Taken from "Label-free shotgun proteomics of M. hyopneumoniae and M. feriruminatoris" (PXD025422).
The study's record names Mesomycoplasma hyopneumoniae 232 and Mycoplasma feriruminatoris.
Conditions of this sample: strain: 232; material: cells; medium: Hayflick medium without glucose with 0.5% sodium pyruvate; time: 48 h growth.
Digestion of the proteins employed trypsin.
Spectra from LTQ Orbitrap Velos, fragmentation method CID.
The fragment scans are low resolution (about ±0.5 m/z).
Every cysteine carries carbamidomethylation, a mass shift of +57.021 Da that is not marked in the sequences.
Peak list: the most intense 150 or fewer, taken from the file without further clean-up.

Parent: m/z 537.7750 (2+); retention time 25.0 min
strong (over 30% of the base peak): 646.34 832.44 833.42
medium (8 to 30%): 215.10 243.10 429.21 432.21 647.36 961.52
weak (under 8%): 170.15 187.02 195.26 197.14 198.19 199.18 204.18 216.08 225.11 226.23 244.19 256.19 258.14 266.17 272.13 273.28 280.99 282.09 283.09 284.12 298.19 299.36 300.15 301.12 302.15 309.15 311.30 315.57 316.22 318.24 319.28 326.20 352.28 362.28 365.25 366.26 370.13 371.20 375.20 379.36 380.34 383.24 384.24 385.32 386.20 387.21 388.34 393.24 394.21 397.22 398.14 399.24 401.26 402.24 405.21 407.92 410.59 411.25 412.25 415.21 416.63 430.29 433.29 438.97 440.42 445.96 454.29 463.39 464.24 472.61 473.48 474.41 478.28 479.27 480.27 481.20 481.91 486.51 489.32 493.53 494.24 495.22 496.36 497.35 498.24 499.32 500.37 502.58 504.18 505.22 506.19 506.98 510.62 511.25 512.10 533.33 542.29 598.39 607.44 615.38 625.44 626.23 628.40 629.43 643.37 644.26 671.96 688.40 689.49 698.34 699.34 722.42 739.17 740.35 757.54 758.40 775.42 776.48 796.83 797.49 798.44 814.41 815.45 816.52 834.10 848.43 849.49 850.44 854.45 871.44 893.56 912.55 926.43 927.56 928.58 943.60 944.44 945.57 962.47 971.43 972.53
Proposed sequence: IEGEITNNGK - 99%
Modified residues: none; Formula: C44H75N13O18; Theoretical neutral mass: 1073.5353 Da; Precursor mass error: +0.1 ppm; Share of listed intensity explained: 69%; Order not shown by the fragments: I5-T6, N8-K10
Peaks accounted for: 215.10 (a2), 225.11 (b2-H2O), 243.10 (b2), 318.24 (y3), 401.26 (a4), 411.25 (b4-H2O), 412.25 (b4-H2O 13C), 416.63 (y8 2+), 429.21 (b4), 430.29 (b4 13C), 432.21 (y4), 433.29 (y4 13C), 481.20 (y9 2+), 625.44 (b6-H2O), 646.34 (y6), 647.36 (y6 13C), 775.42 (y7), 776.48 (y7 13C), 814.41 (y8-H2O), 815.45 (y8-NH3), 816.52 (y8-NH3 13C), 832.44 (y8), 833.42 (y8 13C), 961.52 (y9), 962.47 (y9 13C)